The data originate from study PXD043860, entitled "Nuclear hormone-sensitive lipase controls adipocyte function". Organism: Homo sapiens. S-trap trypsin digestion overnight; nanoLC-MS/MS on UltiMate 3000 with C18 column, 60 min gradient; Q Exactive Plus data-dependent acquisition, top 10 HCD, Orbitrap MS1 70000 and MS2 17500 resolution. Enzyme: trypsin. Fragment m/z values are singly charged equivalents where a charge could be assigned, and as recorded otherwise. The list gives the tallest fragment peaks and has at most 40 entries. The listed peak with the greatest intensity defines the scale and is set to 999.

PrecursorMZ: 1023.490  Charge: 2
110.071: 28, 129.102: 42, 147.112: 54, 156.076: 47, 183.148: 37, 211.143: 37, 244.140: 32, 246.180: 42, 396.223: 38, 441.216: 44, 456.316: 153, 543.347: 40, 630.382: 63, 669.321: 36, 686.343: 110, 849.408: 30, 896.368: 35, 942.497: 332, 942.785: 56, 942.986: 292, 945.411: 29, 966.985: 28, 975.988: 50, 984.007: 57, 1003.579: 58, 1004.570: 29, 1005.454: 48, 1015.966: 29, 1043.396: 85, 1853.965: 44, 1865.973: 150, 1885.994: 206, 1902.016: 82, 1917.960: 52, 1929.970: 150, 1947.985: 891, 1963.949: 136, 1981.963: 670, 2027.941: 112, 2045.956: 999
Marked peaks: 147.112 y1 +K, 246.180 y2 +V, 456.316 y4 +PI, 543.347 y5 +S, 630.382 y6 +S, 1003.579 y9 +PLY, 244.140 b2 +RS, 896.368 b8, 1043.396 b9 +M[+15.9949], 129.102 y1-H2O, 441.216 b4-H3PO4, 945.411 b9-H3PO4, 2045.956 prec
Candidate peptides:
#1 RSS[+79.9663]QGATQM[+15.9949]PLYSSPIVK	75%
#2 RS[+79.9663]SQGATQM[+15.9949]PLYSSPIVK	5%
The site of the modification is ambiguous.
Measured neutral mass: 2044.965 Da